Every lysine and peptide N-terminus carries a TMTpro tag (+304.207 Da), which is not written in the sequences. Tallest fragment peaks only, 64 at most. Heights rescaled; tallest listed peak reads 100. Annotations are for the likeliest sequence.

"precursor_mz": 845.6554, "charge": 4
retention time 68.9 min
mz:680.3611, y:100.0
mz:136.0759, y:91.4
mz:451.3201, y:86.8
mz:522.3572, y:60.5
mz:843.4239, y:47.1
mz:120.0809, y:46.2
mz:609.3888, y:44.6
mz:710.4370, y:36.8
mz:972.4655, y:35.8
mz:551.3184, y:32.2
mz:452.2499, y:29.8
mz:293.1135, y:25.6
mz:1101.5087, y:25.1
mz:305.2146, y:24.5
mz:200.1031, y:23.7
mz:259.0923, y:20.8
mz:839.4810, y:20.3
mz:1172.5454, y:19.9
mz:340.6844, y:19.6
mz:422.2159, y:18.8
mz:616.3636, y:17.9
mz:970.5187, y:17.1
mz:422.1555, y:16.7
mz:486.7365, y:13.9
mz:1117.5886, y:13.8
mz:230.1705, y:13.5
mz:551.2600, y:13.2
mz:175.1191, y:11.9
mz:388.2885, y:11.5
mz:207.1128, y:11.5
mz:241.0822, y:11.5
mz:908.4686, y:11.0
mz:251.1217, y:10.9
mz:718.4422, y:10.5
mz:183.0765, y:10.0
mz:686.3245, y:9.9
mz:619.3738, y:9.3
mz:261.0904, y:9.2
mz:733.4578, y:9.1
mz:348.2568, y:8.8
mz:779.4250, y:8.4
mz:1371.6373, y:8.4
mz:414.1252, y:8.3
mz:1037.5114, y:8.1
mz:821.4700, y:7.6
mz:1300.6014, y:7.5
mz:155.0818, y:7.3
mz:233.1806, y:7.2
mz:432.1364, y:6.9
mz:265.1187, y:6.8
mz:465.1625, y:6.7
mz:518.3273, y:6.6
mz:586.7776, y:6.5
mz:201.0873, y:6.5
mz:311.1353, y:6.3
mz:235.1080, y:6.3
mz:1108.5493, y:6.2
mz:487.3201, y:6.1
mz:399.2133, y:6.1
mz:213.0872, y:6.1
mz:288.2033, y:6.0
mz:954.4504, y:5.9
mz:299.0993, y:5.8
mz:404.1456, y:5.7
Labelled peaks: 451.3201 [y1 +K]; 522.3572 [y2 +A]; 609.3888 [y3 +S]; 710.4370 [y4 +T]; 839.4810 [y5 +E]; 970.5187 [y6 +M]; 1117.5886 [y7 +F]; 452.2499 [b1 +M(+15.99)]; 551.3184 [b2 +V]; 680.3611 [b3 +E]; 843.4239 [b4 +Y]; 972.4655 [b5 +E]; 1101.5087 [b6 +E]; 1172.5454 [b7 +A]; 1300.6014 [b8 +Q]; 1371.6373 [b9 +A]; 821.4700 [y5-H2O]; 487.3201 [b2-CH4SO]; 616.3636 [b3-CH4SO]; 779.4250 [b4-CH4SO]; 908.4686 [b5-CH4SO]; 954.4504 [b5-H2O]; 1037.5114 [b6-CH4SO]; 1108.5493 [b7-CH4SO]; 183.0765 [EA-H2O internal]; 200.1031 [AQ internal]; 201.0873 [EA internal]; 207.1128 [AY-CO internal]; 235.1080 [AY internal]; 241.0822 [EE-H2O internal]; 259.0923 [EE internal]; 261.0904 [ME internal]; 265.1187 [EY-CO internal]; 293.1135 [EY internal]; 404.1456 [EYE-H2O internal]; 422.1555 [EYE internal]; 432.1364 [DDNS internal]; 465.1625 [YADD internal]; 120.0809 [imm. F]; 136.0759 [imm. Y]; 305.2146 [cleaved tag]
Best match: M(+15.99)VEYEEAQAYADDNSLLFMETSAK [99%]
Modifications: oxidation on M1
Mass error: -6.1 ppm
Intensity explained: 81%
Bonds covered: 16 of 23
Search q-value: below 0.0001
Protein: Ras-related protein Rab-5B (RAB5B, P61020)
Protein positions: 142-165
Protein's organism: Homo sapiens
Neutral mass: 3378.592 Da
Residues the ladder does not order: Y10-L17

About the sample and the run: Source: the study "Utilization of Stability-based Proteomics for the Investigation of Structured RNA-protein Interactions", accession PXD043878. The sample under study is from Homo sapiens. The sample: strain: LNCaP; material: nuclear lysate. Enzyme: trypsin. Fragmentation: HCD; instrument: Orbitrap Exploris 480.